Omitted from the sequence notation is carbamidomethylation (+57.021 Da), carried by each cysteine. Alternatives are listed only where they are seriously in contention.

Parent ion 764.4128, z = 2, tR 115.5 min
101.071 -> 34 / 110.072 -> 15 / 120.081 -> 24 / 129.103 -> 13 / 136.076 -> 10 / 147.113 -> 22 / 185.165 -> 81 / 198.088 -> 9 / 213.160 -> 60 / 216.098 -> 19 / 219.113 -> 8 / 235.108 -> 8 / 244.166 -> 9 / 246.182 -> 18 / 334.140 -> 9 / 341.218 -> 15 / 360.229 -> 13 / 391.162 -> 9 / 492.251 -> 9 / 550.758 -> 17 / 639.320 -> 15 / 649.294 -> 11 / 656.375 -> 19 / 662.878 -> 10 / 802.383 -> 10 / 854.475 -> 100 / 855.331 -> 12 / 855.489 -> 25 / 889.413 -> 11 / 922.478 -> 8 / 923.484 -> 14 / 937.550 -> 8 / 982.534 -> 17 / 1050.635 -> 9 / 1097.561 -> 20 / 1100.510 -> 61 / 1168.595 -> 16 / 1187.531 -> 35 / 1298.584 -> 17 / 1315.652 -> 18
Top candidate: VLFADQPTPSSPIR
Match confidence: fairly high
Mods: none; Theoretical neutral mass: 1526.8093 Da; Intensity explained: 48%; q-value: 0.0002; Protein match: Filamin (Q90WF1); Residues: 834-847; Species: Gallus gallus; Neutral mass: 1526.811 Da; Residues whose order the peaks leave open: V1-L2, P7-T8, P9-R14
Labelled peaks: 101.071 -> immonium Q, 120.081 -> immonium F, 185.165 -> a2+, 213.160 -> b2+, 219.113 -> internal FA, 334.140 -> internal FAD, 360.229 -> b3+, 656.375 -> y6+, 854.475 -> y8+, 982.534 -> y9+, 1097.561 -> y10+, 1168.595 -> y11+

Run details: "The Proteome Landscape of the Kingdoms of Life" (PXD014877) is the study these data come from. The peptides result from digestion with trypsin. Mass spectrometer: Q Exactive. Fragmentation method: HCD.